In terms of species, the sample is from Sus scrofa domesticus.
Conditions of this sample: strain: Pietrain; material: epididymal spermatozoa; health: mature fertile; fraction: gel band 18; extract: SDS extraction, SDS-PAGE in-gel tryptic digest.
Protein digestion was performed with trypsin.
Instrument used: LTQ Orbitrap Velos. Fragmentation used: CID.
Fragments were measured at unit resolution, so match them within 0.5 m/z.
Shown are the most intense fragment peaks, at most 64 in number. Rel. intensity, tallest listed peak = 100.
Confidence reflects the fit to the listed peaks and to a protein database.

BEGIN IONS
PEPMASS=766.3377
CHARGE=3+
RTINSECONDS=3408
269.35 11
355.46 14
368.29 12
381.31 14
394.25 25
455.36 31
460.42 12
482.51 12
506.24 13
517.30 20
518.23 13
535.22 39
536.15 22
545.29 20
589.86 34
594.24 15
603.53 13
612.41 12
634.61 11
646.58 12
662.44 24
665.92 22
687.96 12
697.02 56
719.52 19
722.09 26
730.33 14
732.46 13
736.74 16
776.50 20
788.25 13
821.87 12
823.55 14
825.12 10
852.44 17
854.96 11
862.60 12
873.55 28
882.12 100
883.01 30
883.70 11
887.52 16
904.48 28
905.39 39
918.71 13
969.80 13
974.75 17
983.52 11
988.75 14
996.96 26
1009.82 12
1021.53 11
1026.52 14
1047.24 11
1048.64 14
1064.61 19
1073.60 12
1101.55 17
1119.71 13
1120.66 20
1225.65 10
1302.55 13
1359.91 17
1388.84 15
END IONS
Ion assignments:
460.42 → y4
662.44 → y6
776.50 → y7
904.48 → y8
1064.61 → y9
589.86 → y10 2+
646.58 → y11 2+
697.02 → y12 2+
882.12 → y15 2+
1047.24 → y18 2+
1120.66 → y19 2+
535.22 → b5
905.39 → b8
1119.71 → b10
1026.52 → b18 2+
517.30 → b5-H2O
1101.55 → b10-H2O
887.52 → y8-NH3 or b8-H2O
Top hit: GM[Oxidation]GAW[Oxidation]PSWTLNC[Carbamidomethyl]QNSDTLAR
Confidence: moderate, 65%